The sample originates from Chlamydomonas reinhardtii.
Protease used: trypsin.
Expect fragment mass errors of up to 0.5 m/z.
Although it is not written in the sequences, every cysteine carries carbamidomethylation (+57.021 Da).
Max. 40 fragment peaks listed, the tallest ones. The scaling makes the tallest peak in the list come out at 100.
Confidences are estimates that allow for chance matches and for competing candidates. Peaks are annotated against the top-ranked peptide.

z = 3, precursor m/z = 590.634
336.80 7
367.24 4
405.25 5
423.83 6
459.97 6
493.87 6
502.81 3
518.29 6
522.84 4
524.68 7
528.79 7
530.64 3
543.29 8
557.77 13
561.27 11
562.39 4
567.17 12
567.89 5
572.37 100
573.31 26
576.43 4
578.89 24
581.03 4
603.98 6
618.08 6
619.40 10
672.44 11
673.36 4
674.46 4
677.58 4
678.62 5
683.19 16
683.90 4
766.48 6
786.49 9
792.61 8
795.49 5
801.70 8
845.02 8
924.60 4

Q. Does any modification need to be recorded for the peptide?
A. No, none to report.

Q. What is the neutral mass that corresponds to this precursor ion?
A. Take the m/z, subtract 1.00728, multiply what remains by 3, and you get 1768.880 Da.

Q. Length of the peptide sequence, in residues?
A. The peptide has 17 residues.

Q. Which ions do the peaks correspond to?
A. 683.19 b14 2+, 567.17 y16 3+ or b12-H2O 2+, 619.40 y5, 792.61 y15-H2O 2+, 801.70 y15 2+, 518.29 y4, 766.48 y6, 423.83 b9 2+, 405.25 y3, 576.43 b12 2+, 924.60 y8, 367.24 b8 2+, 502.81 b11 2+

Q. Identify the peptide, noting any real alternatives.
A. APGPGTHDLGTFTLMVR
Est. probability: 0.99
Close rivals: none close

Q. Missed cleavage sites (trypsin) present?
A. None.

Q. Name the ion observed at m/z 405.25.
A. The identity of the m/z 405.25 peak is y3: the last 3 residues (MVR), charge 1+.